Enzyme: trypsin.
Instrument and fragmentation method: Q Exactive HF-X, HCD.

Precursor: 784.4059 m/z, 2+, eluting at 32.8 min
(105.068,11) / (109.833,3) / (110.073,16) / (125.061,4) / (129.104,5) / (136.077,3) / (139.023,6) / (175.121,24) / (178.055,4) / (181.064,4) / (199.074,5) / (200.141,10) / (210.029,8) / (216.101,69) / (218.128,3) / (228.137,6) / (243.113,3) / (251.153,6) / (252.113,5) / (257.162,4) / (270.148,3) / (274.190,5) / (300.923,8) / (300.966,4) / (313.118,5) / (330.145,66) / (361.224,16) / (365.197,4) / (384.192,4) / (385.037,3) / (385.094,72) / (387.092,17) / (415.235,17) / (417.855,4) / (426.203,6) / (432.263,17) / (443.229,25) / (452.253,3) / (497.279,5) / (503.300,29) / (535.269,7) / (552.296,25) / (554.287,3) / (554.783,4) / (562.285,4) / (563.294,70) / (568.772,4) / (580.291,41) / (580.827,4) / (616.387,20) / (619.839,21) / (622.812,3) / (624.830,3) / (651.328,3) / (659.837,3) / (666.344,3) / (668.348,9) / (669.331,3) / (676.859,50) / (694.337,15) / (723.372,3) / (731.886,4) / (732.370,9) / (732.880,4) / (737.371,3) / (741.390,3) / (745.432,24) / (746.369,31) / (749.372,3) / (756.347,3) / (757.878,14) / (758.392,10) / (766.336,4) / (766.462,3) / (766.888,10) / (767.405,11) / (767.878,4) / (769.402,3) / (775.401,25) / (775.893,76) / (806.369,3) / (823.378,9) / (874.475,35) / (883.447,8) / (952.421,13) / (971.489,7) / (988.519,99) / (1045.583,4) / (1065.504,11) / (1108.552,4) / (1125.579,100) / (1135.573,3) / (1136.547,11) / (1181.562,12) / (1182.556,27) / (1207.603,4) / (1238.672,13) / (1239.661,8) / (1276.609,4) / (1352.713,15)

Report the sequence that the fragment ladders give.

With m/z 784.4059 and charge 2+, the precursor has a neutral mass of 1566.797 Da.

Beginning at water plus a proton (19.018), read the y ions from the C-terminus:
y1 175.121: +156.103 = R
y2 274.190: +99.069 = V
y3 361.224: +87.034 = S
y4 432.263: +71.039 = A
y5 503.300: +71.037 = A
y6 616.387: +113.087 = L/I
y7 745.432: +129.045 = E
y8 874.475: +129.043 = E
y9 988.519: +114.044 = N
y10 1125.579: +137.060 = H
y11 1238.672: +113.093 = L/I
y12 1352.713: +114.041 = N
Difference between MH+ and the last y ion: 215.09 = a gap that fits N + T, or Q + S (order open)

b-ion ladder, read starting at the N-terminus, from a single proton (1.007):
b2 216.101: +215.094 = a gap that fits N + T, or Q + S (order open)
b3 330.145: +114.044 = N
b4 443.229: +113.084 = L/I
b5 580.291: +137.062 = H
b6 694.337: +114.046 = N
b7 823.378: +129.041 = E
b8 952.421: +129.043 = E
b9 1065.504: +113.083 = L/I
b10 1136.547: +71.043 = A

Combined: [215.094]NLHNEELAASVR. These steps give only the mass of each gap. Any L could be I.

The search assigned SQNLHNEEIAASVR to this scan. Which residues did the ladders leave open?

SQ accounts for the 215.094 gap (calc. 215.091).
Whole peptide: calculated 1566.775 Da, measured 1566.797.

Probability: 99%
Ion assignments:
H immonium 110.07
y1 175.12
b2-NH3 199.07
internal NL-CO 200.14
b2 216.10
internal NL 228.14
internal QN 243.11
internal LH 251.15
internal HN 252.11
y2-NH3 257.16
y2 274.19
b3-NH3 313.12
b3 330.15
y3 361.22
internal NLH 365.20
y4-NH3 415.24
b4-NH3 426.20
y4 432.26
b4 443.23
y5 503.30
a5 552.30
y10-H2O^2 554.29
y10-NH3^2 554.78
b5-H2O 562.29
y10^2 563.29
b10^2 568.77
b5 580.29
y6 616.39
y11^2 619.84
a6 666.34
y12-NH3^2 668.35
y12^2 676.86
b6 694.34
y13-H2O^2 731.89
y13-NH3^2 732.37
y7 745.43
prec-H2O^2 775.40
prec-NH3^2 775.89
b7 823.38
y8 874.48
b8 952.42
y9-NH3 971.49
y9 988.52
b9 1065.50
y10-NH3 1108.55
y10 1125.58
b10 1136.55
y11 1238.67
b12-H2O 1276.61
y12 1352.71